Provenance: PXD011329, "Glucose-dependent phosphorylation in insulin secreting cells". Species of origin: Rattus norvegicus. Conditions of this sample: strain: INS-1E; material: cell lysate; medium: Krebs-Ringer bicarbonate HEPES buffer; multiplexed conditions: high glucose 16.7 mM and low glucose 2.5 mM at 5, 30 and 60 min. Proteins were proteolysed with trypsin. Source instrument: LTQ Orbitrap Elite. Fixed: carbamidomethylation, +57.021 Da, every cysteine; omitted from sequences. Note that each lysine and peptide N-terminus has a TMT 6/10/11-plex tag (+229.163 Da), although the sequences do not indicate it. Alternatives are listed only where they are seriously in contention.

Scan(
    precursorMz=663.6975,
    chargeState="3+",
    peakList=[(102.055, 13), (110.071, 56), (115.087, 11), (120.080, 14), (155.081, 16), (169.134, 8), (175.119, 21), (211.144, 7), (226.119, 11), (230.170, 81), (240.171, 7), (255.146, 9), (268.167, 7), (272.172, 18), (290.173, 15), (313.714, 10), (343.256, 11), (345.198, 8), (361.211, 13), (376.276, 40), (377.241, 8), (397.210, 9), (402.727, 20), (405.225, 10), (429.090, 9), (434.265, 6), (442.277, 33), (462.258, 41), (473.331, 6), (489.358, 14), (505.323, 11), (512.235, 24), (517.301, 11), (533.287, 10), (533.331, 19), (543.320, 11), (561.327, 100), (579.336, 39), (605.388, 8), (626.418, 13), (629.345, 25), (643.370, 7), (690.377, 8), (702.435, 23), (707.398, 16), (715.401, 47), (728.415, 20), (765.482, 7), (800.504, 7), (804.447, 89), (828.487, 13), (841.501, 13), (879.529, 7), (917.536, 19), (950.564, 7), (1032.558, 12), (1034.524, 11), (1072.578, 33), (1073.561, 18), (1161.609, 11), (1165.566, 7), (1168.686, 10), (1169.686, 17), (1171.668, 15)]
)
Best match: MTVPGLEDLPQHGLPR
Probability correct: 0.99
PTMs: only the fixed ones; Formula: C85[13C]4H146N23[15N]O25S; Theoretical neutral mass: 1988.0716 Da; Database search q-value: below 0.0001; Observed mass: 1988.071 Da; Order not fixed by the main ion series: P4-G5, G13-L14
Peak assignments: E immonium 102.055, H immonium 110.071, PG internal 155.081, y1 175.119, LP internal 211.144, PQ internal 226.119, intact tag 230.170, y2-17 255.146, PGL internal 268.167, y2 272.172, y5(2+) 290.173, b1 361.211, PGLE internal 397.210, y7(2+) 402.727, HGLP internal 405.225, a2 434.265, y4 442.277, b2 462.258, PGLED internal 512.235, a3 533.331, b3-18 543.320, b3 561.327, y5 579.336, y6 707.398, b5 715.401, y7 804.447, b6 828.487, y8 917.536, y9 1032.558, y10 1161.609